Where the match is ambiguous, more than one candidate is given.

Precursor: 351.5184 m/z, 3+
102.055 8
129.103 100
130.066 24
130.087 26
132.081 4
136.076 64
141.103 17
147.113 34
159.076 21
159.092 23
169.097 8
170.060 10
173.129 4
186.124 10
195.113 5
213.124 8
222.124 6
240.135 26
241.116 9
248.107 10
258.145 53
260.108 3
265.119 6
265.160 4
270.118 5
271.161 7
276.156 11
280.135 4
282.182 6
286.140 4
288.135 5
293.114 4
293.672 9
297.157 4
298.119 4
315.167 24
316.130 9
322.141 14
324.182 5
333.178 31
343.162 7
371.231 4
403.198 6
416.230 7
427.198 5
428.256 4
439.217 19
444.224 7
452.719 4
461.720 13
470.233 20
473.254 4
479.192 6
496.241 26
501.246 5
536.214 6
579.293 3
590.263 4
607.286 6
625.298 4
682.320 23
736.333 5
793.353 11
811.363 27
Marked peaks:
mz,ion
147.113,y(1) +K
276.156,y(2) +E
439.217,y(3) +Y
625.298,y(4) +W
682.320,y(5) +G
811.363,y(6) +E
371.231,b(3) +KIE
428.256,b(4) +G
129.103,y(1)-H2O
130.087,y(1)-NH3
258.145,y(2)-H2O
607.286,y(4)-H2O
793.353,y(6)-H2O
479.192,int WYE
536.214,int EGWY
102.055,E immonium
136.076,Y immonium
159.092,W immonium
Rank 1: KIEGWYEK
Match probability: 98%
Organism: Mus musculus
Neutral mass: 1051.533 Da
Order taken from the database: K1-I2

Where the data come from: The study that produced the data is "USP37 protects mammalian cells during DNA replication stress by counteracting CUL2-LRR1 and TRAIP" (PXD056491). The sample was obtained from Mus musculus. Cell extracts; TAP-tagged proteins pulled down on IgG-coated magnetic beads; SDS-PAGE on 4-12% gradient gels; each lane cut into 40 slices; GeLC-MS/MS on a Q Exactive. The proteins had been digested by trypsin. What were the spectra measured on? Q Exactive.